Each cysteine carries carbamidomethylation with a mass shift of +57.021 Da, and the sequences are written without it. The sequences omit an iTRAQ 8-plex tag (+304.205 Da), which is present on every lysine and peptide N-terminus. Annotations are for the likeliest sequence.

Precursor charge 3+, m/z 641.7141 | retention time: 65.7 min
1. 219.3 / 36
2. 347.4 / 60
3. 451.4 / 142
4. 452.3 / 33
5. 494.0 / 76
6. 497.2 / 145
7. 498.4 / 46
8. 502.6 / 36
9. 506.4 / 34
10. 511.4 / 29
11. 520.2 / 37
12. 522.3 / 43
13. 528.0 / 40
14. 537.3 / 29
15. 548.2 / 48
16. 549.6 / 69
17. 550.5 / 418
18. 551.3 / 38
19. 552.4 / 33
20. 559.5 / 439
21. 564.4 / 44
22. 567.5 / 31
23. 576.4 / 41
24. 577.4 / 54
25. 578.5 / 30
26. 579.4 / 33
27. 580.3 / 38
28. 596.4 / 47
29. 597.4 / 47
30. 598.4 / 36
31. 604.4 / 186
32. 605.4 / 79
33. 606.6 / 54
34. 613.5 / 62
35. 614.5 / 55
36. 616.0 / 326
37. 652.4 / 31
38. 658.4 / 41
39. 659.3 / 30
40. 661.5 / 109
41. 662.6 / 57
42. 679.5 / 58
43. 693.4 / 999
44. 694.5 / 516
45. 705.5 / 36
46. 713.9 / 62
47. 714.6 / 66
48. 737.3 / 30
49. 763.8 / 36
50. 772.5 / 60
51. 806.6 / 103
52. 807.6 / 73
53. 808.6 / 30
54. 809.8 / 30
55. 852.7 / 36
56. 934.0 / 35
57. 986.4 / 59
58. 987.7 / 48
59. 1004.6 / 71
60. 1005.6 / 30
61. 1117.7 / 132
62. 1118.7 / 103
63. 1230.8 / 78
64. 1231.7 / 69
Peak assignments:
693.4  y7
694.5  y7+i
559.5  b8^2
550.5  b8-H2O^2
616.0  b9^2
497.2  y5
451.4  y9-H2O^2
1117.7  b8
1118.7  b8+i
806.6  y8
1230.8  b9
1004.6  b7
1231.7  b9+i
596.4  y6
498.4  y5+i
579.4  y6-NH3
1005.6  b7+i
Best candidate: LAEVAESLIPVPGAPR
Estimated confidence: 0.90
Mods: only the fixed ones; Calculated monoisotopic mass: 1922.1144 Da; Error: +3.2 ppm; Share of listed intensity explained: 61%; Cleavages seen: 5 of 15; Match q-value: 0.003; Measured neutral mass: 1922.120 Da

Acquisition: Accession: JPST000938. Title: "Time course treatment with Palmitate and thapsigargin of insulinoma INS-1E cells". In terms of species, the sample is from Rattus rattus. Experimental condition: material: INS-1E insulinoma cells; strain: INS-1E. Proteins were digested with trypsin. Instrument: LTQ Orbitrap Velos (fragmentation by CID). The fragment scans are low resolution (about ±0.5 m/z).